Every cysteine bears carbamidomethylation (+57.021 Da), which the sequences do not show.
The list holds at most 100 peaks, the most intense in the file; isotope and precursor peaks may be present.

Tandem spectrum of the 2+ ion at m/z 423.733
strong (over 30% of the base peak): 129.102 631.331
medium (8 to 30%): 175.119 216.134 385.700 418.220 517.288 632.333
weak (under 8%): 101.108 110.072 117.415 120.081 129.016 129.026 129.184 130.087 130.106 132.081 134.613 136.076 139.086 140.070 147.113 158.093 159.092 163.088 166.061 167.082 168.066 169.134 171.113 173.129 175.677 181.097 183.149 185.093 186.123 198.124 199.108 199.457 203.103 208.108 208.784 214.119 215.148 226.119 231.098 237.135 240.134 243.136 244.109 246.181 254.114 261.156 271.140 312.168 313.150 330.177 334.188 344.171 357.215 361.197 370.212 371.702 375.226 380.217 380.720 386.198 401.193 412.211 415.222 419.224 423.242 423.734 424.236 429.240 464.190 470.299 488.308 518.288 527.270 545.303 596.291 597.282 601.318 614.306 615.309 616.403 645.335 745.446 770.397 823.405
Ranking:
- SKNVGWR [0.99]
Mods: none
Calculated monoisotopic mass: 845.4508 Da
Species: Homo sapiens
Residues the ladder does not order: none
Peak identities: y5+ (631.331), y4+ (517.288), y3+ (418.220), b2+ (216.134), y1+ (175.119), y5+ isotope (632.333), precursor++ (423.734), y5-NH3+ (614.306), b3+ (330.177), b2-H2O+ (198.124), y3-NH3+ (401.193), y6++ (380.217), y1-NH3+ (158.093), y4+ isotope (518.288), imm. W (159.092), int(NVG) (271.140), int(GW) (244.109), int(NV) (214.119), b2-NH3+ (199.108), precursor-NH3++ (415.222), y2-NH3+ (344.171), b3-NH3+ (313.150), y3+ isotope (419.224), int(NV-CO) (186.123), precursor++ isotope (424.236), b3-H2O+ (312.168), y2+ (361.197), y5-NH3+ isotope (615.309), y6-NH3++ (371.702), imm. K (101.108), y6++ isotope (380.720)

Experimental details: Origin (species): Homo sapiens. Sample conditions: run type: fraction series; material: kidney cortex biopsy, pooled; fraction: gel slice 16. The proteins underwent trypsin digestion. Spectrometer: Q Exactive HF.